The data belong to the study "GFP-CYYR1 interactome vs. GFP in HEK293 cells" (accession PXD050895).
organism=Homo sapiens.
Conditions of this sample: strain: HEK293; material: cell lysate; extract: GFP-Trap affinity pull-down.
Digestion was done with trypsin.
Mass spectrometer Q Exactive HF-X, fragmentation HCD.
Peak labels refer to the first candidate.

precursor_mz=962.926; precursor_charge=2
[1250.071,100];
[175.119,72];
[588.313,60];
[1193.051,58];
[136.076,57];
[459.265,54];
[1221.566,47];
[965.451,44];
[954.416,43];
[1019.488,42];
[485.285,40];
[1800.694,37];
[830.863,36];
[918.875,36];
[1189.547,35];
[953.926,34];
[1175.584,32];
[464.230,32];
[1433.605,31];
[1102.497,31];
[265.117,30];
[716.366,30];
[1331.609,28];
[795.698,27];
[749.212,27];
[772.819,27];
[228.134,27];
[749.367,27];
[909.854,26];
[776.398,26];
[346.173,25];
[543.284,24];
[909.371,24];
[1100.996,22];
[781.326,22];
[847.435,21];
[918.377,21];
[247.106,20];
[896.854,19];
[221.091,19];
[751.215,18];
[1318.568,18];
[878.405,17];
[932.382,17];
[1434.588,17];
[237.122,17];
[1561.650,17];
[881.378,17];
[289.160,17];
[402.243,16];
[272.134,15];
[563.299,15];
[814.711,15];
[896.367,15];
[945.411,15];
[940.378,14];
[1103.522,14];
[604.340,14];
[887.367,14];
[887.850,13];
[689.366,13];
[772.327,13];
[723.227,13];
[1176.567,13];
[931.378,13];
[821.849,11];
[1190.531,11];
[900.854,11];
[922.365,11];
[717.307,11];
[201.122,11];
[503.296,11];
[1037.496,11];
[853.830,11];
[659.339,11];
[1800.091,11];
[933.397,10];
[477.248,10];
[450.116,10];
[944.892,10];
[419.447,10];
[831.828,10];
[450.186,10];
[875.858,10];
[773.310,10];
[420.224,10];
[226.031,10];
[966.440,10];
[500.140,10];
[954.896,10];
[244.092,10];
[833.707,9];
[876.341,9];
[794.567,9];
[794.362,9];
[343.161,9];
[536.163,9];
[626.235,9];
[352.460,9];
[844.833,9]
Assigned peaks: 175.119 y1, 464.230 y4, 563.299 y5, 749.367 y6, 878.405 y7, 965.451 y8, 1102.497 y9, 1189.547 y10, 1318.568 y11, 1433.605 y12, 717.307 y12++, 1561.650 y13, 781.326 y13++, 830.863 y14++, 881.378 y15++, 265.117 b2, 875.858 b15++, 772.327 y13-H2O++, 772.819 y13-NH3++, 821.849 y14-H2O++, 247.106 b2-H2O, 346.173 b3-H2O, 237.122 a2, 953.926 parent-H2O++, 954.416 parent-NH3++, 343.161 internal-VQD, 136.076 imm Y
Peptide candidates:
  YTVQDESHSEWVSCVR: 0.99
Modifications: none; Elemental formula: C82H121N23O29S; Matched intensity: 34%; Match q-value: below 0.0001; Taxon: Homo sapiens; Precursor neutral mass: 1923.837 Da; Order not fixed by the main ion series: S13-V15